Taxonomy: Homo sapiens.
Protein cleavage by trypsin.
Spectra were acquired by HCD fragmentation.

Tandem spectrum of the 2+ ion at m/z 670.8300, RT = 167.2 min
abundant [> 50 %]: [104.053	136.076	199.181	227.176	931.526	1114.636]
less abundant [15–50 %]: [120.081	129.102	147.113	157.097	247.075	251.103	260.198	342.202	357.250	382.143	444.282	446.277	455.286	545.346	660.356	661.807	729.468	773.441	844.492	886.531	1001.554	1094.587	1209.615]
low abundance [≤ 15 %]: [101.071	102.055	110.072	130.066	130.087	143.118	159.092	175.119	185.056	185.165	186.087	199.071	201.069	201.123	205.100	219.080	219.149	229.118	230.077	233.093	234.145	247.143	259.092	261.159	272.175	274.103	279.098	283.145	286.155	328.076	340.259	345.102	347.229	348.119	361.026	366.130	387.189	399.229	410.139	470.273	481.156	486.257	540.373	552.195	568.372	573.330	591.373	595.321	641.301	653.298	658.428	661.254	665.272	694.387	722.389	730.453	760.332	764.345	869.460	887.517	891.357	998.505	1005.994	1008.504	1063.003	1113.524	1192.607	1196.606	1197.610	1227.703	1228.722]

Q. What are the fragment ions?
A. {"147.113": "y1", "260.198": "y2", "446.277": "y3", "545.346": "y4", "658.428": "y5", "729.468": "y6", "844.492": "y7", "931.526": "y8", "1094.587": "y9", "1209.615": "y10", "247.075": "b2", "410.139": "b3", "129.102": "y1-18", "130.087": "y1-17", "219.080": "a2", "382.143": "a3", "274.103": "internal SDA", "348.119": "internal N[Deamidated]YS-18", "366.130": "internal N[Deamidated]YS", "387.189": "internal SDAI", "481.156": "internal N[Deamidated]YSD", "104.053": "imm M", "136.076": "imm Y", "159.092": "imm W"}

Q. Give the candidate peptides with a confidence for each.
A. MN[Deamidated]YSDAIVWLK
Posterior probability: 0.99

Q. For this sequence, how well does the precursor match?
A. m/z calculated: 670.8314. Resulting error: -2.1 ppm.

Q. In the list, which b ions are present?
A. b2 and b3.

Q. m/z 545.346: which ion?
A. The annotation at m/z 545.346 is y4, which stands for the last 4 residues (VWLK), charge 1+.

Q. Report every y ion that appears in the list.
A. y1, y2, y3, y4, y5, y6, y7, y8, y9 and y10.